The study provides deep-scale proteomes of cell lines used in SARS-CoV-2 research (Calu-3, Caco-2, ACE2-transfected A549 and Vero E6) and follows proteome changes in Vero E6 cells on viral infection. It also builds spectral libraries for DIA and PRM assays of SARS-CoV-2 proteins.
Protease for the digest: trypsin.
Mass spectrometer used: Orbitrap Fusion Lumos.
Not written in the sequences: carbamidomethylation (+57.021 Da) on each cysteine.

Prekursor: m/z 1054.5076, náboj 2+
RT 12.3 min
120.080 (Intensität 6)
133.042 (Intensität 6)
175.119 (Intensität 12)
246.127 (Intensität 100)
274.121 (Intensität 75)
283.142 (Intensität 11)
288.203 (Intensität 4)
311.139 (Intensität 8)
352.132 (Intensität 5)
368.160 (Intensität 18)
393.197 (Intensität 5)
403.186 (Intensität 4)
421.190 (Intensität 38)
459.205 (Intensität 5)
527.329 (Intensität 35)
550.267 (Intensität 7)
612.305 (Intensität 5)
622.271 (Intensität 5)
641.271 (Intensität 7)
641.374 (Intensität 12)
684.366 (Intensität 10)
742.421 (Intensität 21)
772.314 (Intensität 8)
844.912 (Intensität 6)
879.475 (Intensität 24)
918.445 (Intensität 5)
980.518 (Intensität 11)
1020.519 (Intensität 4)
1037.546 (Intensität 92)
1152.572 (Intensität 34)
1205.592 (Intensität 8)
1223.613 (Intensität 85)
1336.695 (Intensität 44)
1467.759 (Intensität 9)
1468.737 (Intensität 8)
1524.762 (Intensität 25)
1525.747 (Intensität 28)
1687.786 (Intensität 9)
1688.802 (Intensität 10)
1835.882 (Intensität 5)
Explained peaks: 120.080 is F immonium; 133.042 is a1; 175.119 is y1; 246.127 is a2; 274.121 is b2; 283.142 is int(FY-CO); 288.203 is y2; 311.139 is int(FY); 352.132 is int(YGM); 368.160 is int(FYG); 393.197 is a3; 421.190 is b3; 527.329 is y5; 612.305 is y12²⁺; 641.271 is b5; 641.374 is y6; 742.421 is y7; 772.314 is b6; 879.475 is y8; 980.518 is y9; 1020.519 is y10-NH3; 1037.546 is y10; 1152.572 is y11; 1205.592 is y12-H2O; 1223.613 is y12; 1336.695 is y13; 1524.762 is y15
Putative peptide: CIFYGMIADGTHTNPAALR 99%
Molecular formula: C92H142N26O27S2; Calculated mass: 2106.9979 Da; Explained intensity: 86%; Cleavages seen: 15 of 18; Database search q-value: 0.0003; Neutral mass: 2107.001 Da; Order not fixed by the main ion series: C1-I2, P15-A17